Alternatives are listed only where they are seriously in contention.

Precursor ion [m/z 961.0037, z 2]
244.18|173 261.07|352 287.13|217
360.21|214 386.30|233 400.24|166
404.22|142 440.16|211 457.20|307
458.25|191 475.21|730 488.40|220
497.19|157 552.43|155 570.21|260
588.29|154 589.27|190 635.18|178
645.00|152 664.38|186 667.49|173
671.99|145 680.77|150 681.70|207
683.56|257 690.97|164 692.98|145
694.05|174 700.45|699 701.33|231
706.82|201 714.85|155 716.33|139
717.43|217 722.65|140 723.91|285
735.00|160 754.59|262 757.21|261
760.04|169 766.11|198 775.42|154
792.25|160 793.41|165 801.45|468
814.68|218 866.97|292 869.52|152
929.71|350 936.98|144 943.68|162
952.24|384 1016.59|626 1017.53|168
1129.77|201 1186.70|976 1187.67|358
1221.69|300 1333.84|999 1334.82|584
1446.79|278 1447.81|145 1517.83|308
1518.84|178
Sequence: STSQAIFGLSKTPDQVNK
Confidence: near certain, 99%
Close rivals: nothing close
Modifications: none
Precursor mass error: -1.3 ppm
Bond coverage: 13 of 17
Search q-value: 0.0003
Protein: Extracellular solute-binding protein family 1 (Ccel_1133, B8HZZ0)
Residues: 422-439
Neutral mass: 1919.993 Da
Residues whose order the peaks leave open: S1-T2, S3-Q4, P13-D14, N17-K18
Explained peaks: 244.18 is y2-NH3, 261.07 is y2, 360.21 is y3, 386.30 is b4-H2O, 404.22 is b4, 457.20 is b5-H2O, 475.21 is b5, 488.40 is y4, 588.29 is b6, 667.49 is y12²⁺, 700.45 is y6, 701.33 is y6 iso1, 717.43 is b7-H2O, 723.91 is y13²⁺, 775.42 is b8-NH3, 801.45 is y7, 866.97 is y16²⁺, 929.71 is y8, 952.24 is prec-H2O²⁺, 1016.59 is y9, 1017.53 is y9 iso1, 1129.77 is y10, 1186.70 is y11, 1187.67 is y11 iso1, 1221.69 is b12, 1333.84 is y12, 1334.82 is y12 iso1, 1446.79 is y13, 1447.81 is y13 iso1, 1517.83 is y14, 1518.84 is y14 iso1

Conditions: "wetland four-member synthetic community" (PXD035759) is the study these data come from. Conditions of this sample: organism: Ruminiclostridium cellulolyticum + Desulfovibrio vulgaris + Methanospirillum hungatei + Methanosaeta concilii; strain: H10 + Hildenborough + JF-1 + GP6; material: cells (quad-culture cell pellet); medium: modified VM medium with 10 g/L cellulose. Proteins were proteolysed with trypsin. Peptides were fragmented with HCD and the spectra were recorded on LTQ Orbitrap Elite. MS2 resolution: low (0.5 m/z tolerance).